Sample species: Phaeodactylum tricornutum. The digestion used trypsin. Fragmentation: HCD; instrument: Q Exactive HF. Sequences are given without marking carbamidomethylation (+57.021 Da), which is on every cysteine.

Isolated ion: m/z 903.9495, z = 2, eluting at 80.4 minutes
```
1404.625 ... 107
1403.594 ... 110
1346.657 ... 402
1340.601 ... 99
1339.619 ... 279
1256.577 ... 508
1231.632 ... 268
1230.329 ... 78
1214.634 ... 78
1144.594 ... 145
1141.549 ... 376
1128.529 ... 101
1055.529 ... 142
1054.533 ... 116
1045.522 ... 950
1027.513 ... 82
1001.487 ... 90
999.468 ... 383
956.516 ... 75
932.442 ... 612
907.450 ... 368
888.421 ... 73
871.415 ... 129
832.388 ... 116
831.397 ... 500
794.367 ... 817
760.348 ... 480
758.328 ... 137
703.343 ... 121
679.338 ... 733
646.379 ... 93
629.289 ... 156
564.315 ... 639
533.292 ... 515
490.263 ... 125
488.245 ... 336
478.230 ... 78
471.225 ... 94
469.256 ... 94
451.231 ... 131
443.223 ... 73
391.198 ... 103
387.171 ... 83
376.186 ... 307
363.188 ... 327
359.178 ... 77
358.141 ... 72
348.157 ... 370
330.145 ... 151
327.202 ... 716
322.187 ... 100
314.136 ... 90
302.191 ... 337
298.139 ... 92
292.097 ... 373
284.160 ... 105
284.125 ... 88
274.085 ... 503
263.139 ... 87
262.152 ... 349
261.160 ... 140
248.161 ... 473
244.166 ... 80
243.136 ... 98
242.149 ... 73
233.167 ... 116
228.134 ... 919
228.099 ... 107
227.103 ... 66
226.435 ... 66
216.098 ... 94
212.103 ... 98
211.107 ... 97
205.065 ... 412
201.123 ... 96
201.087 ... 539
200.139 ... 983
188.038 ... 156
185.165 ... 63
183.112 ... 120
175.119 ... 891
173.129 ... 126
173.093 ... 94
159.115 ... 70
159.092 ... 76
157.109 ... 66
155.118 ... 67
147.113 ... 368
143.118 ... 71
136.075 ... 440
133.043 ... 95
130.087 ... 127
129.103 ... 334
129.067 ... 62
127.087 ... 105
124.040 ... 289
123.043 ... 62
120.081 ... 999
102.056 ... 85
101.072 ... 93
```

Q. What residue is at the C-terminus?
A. Arginine [R].

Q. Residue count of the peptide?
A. 17 residues long.

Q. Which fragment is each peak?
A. immonium F at 120.081, y10 at 1045.522, y1 at 175.119, y9 at 932.442, b2 at 201.087, y8 at 831.397, y7 at 760.348, y13 at 1346.657, b3 at 348.157, y2 at 262.152, y4 at 488.245, FLD internal at 376.186, y12 at 1231.632, b3-H2O at 330.145, y11 at 1144.594, y6 at 703.343, y3 at 391.198, y4-NH3 at 471.225, a2 at 173.093, PES internal at 314.136, a1 at 102.056, y10-H2O at 1027.513, b4-H2O at 443.223, y1-H2O at 157.109

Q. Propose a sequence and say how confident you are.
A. EAFLDSVLTAGNTPESR - very high

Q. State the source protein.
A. Uncharacterized protein (PHATRDRAFT_43598, B7FSS6), residues 189 to 205.